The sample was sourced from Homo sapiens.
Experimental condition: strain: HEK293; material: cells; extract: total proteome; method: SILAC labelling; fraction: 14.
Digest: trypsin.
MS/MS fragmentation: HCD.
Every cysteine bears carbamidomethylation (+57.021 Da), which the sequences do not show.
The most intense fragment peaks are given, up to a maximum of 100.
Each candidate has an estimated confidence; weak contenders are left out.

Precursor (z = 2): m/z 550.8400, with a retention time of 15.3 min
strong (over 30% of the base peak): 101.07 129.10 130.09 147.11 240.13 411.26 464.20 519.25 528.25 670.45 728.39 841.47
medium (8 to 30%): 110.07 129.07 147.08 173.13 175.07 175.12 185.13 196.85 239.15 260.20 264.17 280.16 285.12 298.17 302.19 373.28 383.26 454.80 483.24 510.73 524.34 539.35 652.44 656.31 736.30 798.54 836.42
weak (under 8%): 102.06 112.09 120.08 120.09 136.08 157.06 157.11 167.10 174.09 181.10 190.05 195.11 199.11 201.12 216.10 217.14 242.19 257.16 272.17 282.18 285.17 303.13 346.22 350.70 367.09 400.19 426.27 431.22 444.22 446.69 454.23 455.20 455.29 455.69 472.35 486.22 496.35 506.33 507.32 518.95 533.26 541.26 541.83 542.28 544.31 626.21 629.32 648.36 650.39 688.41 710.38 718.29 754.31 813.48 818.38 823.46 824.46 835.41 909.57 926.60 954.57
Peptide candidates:
1. SSQKPTVLIK [90%]
Modifications: none; Chemical formula: C49H89N13O15; Protein: Cytoplasmic dynein 2 intermediate chain 2 (DYNC2I2, Q96EX3); Residues: 468-477; Species: Homo sapiens; Neutral mass: 1099.665 Da; Residues whose order the peaks leave open: P5-T6
Fragment matches:
147.11	y1
260.20	y2
373.28	y3
472.35	y4
670.45	y6
798.54	y7
926.60	y8
507.32	y9^2
175.07	b2
303.13	b3
431.22	b4
629.32	b6
728.39	b7
841.47	b8
954.57	b9
129.10	y1-H2O
130.09	y1-NH3
242.19	y2-H2O
652.44	y6-H2O
909.57	y8-NH3
454.80	y8-H2O^2
455.29	y8-NH3^2
157.06	b2-H2O
285.12	b3-H2O
710.38	b7-H2O
823.46	b8-H2O
824.46	b8-NH3
147.08	a2
813.48	a8
541.83	prec-H2O^2
280.16	internal PTV-H2O
298.17	internal PTV
411.26	internal PTVL
426.27	internal KPTV
524.34	internal PTVLI
101.07	immonium Q